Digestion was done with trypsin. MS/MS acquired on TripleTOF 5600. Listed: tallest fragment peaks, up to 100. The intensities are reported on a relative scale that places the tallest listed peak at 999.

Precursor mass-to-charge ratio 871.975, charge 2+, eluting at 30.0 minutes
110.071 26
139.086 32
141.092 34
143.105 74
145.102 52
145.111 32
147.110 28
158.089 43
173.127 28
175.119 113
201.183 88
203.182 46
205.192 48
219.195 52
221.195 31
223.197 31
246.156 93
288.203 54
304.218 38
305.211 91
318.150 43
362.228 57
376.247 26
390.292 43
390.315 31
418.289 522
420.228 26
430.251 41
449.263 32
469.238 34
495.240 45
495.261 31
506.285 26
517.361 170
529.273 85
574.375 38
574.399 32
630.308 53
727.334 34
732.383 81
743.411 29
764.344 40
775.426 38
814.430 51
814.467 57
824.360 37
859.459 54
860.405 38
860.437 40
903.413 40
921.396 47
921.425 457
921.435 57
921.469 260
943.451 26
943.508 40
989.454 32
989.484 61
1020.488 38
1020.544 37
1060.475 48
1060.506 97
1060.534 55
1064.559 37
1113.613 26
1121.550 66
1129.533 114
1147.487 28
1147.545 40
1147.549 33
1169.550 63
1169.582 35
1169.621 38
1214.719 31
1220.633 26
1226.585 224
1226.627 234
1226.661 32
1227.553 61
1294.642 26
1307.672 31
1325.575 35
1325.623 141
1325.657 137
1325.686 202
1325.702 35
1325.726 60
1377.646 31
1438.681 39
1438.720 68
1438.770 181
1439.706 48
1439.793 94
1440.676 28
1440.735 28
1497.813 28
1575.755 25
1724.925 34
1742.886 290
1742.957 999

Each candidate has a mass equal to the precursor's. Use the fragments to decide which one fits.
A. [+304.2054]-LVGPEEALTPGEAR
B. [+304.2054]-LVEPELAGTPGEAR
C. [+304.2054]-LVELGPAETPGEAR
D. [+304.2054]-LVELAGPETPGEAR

[+304.2054]-LVGPEEALTPGEAR (A). Compare the matched b and y ions: 12 for A, 9 for B, 9 for C and 9 for D.

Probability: 0.99
Peak identities: y1 at 175.119, y2 at 246.156, y5 at 529.273, y6 at 630.308, y7 at 743.411, y8 at 814.430, y11 at 1169.582, y12 at 1226.585, y13 at 1325.657, b1 at 418.289, b2 at 517.361, b12 at 1497.813, y1-NH3 at 158.089, y13-H2O at 1307.672, prec at 1742.957, cleaved tag at 305.211